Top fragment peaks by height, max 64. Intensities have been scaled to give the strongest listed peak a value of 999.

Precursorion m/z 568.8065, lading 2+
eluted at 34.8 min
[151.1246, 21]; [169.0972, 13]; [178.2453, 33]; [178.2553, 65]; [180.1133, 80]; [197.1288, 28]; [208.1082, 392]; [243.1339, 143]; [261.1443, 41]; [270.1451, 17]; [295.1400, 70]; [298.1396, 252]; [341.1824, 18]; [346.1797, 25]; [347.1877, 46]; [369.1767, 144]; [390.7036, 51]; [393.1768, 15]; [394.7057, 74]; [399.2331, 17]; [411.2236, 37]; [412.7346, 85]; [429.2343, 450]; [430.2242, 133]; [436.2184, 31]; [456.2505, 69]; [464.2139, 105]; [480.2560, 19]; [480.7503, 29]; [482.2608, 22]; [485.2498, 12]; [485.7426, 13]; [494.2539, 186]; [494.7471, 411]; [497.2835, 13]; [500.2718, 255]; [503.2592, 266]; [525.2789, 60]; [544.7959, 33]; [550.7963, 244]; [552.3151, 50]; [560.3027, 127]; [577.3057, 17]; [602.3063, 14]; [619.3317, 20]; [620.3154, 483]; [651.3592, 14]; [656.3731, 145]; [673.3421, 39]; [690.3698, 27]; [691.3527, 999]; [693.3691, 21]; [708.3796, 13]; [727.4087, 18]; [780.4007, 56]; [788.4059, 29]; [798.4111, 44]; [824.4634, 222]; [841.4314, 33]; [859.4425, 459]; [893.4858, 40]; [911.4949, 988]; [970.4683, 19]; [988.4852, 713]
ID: QPSPARAPAEL
How sure: 0.99
Theoretical neutral mass: 1135.5986 Da; Share of listed intensity explained: 85%; Bond coverage: 8 of 10; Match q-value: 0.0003; Source protein: Phorbol-12-myristate-13-acetate-induced protein 1 (PMAIP1, Q13794); Protein positions: 11-21; Protein's organism: Homo sapiens; Observed mass: 1135.598 Da
Matched peaks: 691.3527 b7-NH3, 911.4949 y9, 988.4852 b10-NH3, 620.3154 b6-NH3, 859.4425 b9-NH3, 429.2343 y4, 494.7471 b10-NH3^2, 208.1082 b2-H2O, 503.2592 b10^2, 500.2718 y5, 298.1396 int PAE, 824.4634 y8, 494.2539 b10-H2O^2, 656.3731 y6, 369.1767 int APAE, 243.1339 y2-H2O, 430.2242 b9-NH3^2, 464.2139 b5-NH3, 412.7346 y8^2, 394.7057 b8-NH3^2, 295.1400 b3-H2O, 456.2505 y9^2, 261.1443 y2, 893.4858 y9-H2O, 411.2236 y4-H2O, 788.4059 b8-NH3, 690.3698 b7-H2O, 346.1797 b7-NH3^2, 482.2608 y5-H2O, 619.3317 b6-H2O, 727.4087 y7, 393.1768 b4-NH3, 169.0972 int PA, 708.3796 b7

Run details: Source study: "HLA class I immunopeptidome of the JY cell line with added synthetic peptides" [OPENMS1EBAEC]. Species of origin: Homo sapiens. The experiment did not involve protease digestion of the sample. Frag. method: CID.